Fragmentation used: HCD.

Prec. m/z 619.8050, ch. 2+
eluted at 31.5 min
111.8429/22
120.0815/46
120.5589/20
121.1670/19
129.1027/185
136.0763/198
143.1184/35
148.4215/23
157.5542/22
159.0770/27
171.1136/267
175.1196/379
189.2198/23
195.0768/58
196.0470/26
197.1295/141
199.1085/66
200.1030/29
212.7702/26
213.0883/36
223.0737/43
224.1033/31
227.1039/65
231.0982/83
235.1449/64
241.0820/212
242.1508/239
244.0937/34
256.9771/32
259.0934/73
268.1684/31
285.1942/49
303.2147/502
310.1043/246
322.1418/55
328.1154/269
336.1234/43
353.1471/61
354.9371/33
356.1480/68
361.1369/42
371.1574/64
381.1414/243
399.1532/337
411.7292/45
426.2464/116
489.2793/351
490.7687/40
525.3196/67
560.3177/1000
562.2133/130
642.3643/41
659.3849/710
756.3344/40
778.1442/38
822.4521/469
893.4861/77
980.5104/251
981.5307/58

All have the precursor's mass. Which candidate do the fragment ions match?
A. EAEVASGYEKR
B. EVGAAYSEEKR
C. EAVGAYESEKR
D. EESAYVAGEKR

D - EESAYVAGEKR. Totals of matched b and y ions: 2 for A, 2 for B, 2 for C and 11 for D.

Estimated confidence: 99%
Annotated peaks:
560.3177  y5
659.3849  y6
303.2147  y2
822.4521  y7
175.1196  y1
489.2793  y4
399.1532  b4-H2O
328.1154  b3-H2O
171.1136  VA internal
980.5104  y9
241.0820  b2-H2O
136.0763  immonium Y
562.2133  b5-H2O
231.0982  a2
893.4861  y8
259.0934  b2
322.1418  SAY internal
411.7292  y7 2+
642.3643  y6-NH3
490.7687  y9 2+
143.1184  VA-CO internal
159.0770  SA internal